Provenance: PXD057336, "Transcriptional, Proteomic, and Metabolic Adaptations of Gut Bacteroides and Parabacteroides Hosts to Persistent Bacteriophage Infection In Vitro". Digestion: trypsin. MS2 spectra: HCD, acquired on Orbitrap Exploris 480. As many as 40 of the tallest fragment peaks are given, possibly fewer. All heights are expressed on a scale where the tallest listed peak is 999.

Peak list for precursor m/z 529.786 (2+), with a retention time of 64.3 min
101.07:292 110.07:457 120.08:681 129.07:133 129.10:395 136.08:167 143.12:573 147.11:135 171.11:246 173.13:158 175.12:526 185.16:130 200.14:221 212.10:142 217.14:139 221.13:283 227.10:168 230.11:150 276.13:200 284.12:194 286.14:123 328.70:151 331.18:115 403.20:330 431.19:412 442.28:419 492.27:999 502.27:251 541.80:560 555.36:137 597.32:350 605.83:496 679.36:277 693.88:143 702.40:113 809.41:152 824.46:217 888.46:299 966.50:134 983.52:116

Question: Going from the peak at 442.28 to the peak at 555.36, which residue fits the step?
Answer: Taking the difference yields 113.08, in agreement with leucine or isoleucine (L/I), residue mass 113.08.

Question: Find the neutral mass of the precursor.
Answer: Result 1057.557 Da; calc: (m/z − 1.00728) × 2.

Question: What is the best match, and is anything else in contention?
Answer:
#1 AVDAM[Oxidation]IPIGR (99%)

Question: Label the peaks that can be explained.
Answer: 143.12 a2+, 171.11 b2+, 175.12 y1+, 286.14 b3+, 442.28 y4+, 555.36 y5+, 702.40 y6+, 824.46 y8-CH4SO+, 888.46 y8+

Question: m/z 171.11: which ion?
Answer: It is b2+ at m/z 171.11: the first 2 residues (AV), charge 1+.

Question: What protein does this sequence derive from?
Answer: ATP synthase subunit alpha (atpA, Q8A9U7, Bacteroides thetaiotaomicron), residues 155 to 164; number of other genes with the same peptide: 3.

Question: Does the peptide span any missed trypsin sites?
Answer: None present.